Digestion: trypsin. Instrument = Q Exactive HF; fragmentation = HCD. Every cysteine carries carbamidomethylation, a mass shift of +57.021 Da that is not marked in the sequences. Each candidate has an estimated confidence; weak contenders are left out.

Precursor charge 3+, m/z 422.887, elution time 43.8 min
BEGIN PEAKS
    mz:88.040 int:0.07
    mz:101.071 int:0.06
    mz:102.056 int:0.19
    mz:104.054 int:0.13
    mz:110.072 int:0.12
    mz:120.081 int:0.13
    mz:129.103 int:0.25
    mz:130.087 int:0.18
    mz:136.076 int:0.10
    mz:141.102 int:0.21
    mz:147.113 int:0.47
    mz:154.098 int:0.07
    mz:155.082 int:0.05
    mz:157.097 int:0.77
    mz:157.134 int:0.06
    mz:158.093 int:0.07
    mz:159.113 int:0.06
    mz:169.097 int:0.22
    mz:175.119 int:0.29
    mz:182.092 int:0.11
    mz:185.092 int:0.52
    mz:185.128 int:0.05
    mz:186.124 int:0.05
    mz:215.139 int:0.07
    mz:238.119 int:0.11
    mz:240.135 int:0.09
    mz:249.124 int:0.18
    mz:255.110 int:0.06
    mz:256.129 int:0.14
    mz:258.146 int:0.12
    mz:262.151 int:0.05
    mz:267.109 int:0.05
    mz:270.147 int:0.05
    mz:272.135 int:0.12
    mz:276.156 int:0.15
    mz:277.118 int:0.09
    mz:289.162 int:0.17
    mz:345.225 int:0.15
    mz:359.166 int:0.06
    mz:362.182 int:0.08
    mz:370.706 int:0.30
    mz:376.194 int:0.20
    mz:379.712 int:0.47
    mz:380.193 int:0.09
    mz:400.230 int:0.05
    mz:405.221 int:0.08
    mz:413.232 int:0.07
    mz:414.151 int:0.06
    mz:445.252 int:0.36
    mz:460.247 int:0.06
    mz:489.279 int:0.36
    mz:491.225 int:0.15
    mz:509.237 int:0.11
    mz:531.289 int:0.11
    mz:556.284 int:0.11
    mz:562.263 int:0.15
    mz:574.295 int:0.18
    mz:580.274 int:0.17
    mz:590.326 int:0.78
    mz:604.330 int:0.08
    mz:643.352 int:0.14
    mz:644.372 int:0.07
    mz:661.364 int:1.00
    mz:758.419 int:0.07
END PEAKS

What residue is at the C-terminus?
Arginine, R.

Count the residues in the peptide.
A total of 11 residues.

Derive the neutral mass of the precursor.
Multiplying (m/z − 1.00728) by 3 gives a neutral mass of 1265.639 Da.

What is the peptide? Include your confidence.
ELHEAIEGVNR
How sure: almost certain

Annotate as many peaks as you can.
mz,ion
175.119,y1
289.162,y2
445.252,y4
574.295,y5
758.419,y7
379.712,y7++
380.193,b3
509.237,b4
580.274,b5
158.093,y1-NH3
272.135,y2-NH3
556.284,y5-H2O
370.706,y7-H2O++
362.182,b3-H2O
491.225,b4-H2O
562.263,b5-H2O
102.056,a1
215.139,a2
110.072,immonium H

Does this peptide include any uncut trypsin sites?
No.

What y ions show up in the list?
y1, y2, y4, y5 and y7.

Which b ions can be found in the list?
b3, b4 and b5.